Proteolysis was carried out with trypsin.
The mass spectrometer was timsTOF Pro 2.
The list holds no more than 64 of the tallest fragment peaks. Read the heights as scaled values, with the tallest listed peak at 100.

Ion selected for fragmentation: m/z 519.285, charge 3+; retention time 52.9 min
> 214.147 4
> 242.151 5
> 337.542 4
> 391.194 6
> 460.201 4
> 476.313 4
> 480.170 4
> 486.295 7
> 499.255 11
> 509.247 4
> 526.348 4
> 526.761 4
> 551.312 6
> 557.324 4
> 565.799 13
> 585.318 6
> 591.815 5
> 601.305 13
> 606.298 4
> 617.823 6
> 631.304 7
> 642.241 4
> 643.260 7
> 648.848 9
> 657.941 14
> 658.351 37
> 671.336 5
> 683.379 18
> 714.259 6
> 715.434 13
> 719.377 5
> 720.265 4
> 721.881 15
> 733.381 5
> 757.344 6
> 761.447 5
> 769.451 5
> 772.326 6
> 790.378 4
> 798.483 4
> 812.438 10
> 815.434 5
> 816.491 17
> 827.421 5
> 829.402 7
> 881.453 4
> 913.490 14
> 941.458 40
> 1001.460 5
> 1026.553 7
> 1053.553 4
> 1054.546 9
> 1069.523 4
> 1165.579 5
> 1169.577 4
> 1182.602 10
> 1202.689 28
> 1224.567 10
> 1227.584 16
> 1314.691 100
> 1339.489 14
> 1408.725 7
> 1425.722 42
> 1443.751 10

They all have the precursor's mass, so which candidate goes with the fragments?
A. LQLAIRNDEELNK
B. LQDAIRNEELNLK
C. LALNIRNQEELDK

A, peptide LQLAIRNDEELNK. b and y ions with a match: 9 for A, 6 for B and 1 for C.

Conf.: firm
Assignments: 1314.69 [y11]; 1425.72 [y12-NH3]; 721.88 [y12 2+]; 565.80 [y9 2+]; 601.31 [y10 2+]; 499.26 [internal IRND]; 1182.60 [b10]; 648.85 [y11-H2O 2+]; 1165.58 [b10-NH3]; 242.15 [b2]; 591.82 [b10 2+]; 1053.55 [b9]; 509.25 [y8 2+]